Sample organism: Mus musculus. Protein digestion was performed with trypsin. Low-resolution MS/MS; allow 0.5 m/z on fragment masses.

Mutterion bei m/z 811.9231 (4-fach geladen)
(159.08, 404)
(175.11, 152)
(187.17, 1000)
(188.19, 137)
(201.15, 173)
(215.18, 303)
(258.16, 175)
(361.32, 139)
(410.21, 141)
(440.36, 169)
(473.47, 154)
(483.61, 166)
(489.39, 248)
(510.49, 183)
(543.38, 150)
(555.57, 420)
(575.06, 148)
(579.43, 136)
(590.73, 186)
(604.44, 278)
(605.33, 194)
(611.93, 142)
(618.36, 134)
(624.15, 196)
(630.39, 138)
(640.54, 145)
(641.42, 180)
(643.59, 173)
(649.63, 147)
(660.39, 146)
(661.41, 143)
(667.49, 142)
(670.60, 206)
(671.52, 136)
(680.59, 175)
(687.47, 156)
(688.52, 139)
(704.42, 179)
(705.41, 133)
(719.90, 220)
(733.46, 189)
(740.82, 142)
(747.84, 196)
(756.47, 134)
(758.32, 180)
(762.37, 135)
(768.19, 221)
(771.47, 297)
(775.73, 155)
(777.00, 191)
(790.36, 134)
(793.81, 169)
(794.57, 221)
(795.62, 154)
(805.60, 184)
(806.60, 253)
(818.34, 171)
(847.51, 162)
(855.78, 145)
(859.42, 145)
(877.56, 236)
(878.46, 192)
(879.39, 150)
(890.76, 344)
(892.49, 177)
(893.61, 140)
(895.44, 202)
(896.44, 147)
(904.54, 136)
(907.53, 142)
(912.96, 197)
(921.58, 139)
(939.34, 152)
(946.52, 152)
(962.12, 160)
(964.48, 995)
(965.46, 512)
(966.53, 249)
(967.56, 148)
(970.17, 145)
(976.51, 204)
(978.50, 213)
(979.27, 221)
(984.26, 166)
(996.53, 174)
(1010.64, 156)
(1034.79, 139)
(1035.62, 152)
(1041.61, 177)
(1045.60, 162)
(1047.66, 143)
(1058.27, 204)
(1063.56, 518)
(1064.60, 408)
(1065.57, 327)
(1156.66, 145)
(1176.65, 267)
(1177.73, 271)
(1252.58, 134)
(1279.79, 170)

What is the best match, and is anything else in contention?
  TISGHKLGISDVAWSSDSNLLVSASDDKTLK (near certain, 99%)

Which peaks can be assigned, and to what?
- Imm-W, 159.08
- a2, 187.17
- b2, 215.18
- y3, 361.32
- y4, 489.39
- b11++, 555.57
- y5, 604.44
- b13++, 640.54
- b14++, 733.46
- b15++, 777.00
- b8 or y15-H2O++, 794.57
- y7, 806.60
- y8, 877.56
- y17++, 890.76
- b9, 907.53
- b18++, 921.58
- y9-H2O, 946.52
- y9, 964.48
- y9 M+1, 965.46
- b19++, 978.50
- y10-H2O, 1045.60
- y10, 1063.56
- y10 M+1, 1064.60
- y11, 1176.65
- b13, 1279.79